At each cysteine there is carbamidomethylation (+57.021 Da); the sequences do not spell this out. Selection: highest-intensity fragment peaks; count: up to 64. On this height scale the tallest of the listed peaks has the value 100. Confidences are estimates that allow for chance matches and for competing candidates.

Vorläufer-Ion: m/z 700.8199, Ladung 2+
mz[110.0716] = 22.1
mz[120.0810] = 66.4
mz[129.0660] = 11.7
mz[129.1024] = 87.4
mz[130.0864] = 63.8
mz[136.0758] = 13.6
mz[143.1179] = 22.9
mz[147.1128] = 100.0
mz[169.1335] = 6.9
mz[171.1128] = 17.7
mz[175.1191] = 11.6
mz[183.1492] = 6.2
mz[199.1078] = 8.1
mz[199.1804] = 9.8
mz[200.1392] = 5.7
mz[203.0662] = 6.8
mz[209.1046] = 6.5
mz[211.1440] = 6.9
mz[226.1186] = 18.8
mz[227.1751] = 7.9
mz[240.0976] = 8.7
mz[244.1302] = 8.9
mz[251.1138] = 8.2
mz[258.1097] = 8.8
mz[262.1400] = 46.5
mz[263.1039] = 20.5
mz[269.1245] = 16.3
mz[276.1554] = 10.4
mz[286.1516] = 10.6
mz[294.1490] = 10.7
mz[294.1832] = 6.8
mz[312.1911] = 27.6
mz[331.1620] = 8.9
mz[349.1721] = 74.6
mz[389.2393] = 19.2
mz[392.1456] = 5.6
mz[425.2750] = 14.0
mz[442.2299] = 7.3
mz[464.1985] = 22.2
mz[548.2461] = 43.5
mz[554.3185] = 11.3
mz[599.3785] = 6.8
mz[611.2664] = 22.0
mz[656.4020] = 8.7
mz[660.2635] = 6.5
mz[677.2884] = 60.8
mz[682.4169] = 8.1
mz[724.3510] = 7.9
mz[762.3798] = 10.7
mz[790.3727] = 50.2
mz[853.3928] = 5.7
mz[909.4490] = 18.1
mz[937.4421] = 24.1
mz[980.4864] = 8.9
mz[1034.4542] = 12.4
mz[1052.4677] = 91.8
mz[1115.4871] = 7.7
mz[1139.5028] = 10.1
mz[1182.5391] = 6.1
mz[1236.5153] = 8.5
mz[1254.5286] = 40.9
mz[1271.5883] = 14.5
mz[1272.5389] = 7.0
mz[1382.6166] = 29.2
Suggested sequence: ERFDEIFDSDK
Certainty: near certain
Runners-up: none close
Modifications: none
Chemical formula: C61H89N15O23
Calculated mass: 1399.6256 Da
Share of listed intensity explained: 72%
Bond coverage: 9 of 10
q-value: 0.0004
Precursor neutral mass: 1399.625 Da
Residues the ladder does not order: F3-D4
Peak annotations: y1 (147.1128); y2 (262.1400); y3 (349.1721); y4 (464.1985); y5 (611.2664); y6 (724.3510); y7 (853.3928); y9 (1115.4871); y10 (1271.5883); b2 (286.1516); b4 (548.2461); b5 (677.2884); b6 (790.3727); b7 (937.4421); b8 (1052.4677); b9 (1139.5028); b10 (1254.5286); y1-H2O (129.1024); y1-NH3 (130.0864); y2-H2O (244.1302); y3-H2O (331.1620); b2-NH3 (269.1245); b5-NH3 (660.2635); b8-H2O (1034.4542); b10-H2O (1236.5153); a6 (762.3798); a7 (909.4490); internal DS (203.0662); internal FD (263.1039); internal FDE (392.1456); imm(F) (120.0810)

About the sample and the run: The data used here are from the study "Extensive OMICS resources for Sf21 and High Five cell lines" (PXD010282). Species listed for the study: Spodoptera frugiperda and Trichoplusia ni. Sample details: strain: Sf21; material: cells; extract: tryptic peptides, high pH reversed-phase prefractionated; method: MaxQuant Andromeda peak list, HCD FTMS. The protein sample was treated with trypsin for digestion. Fragments with a clear isotope pattern were recalculated as singly charged ions.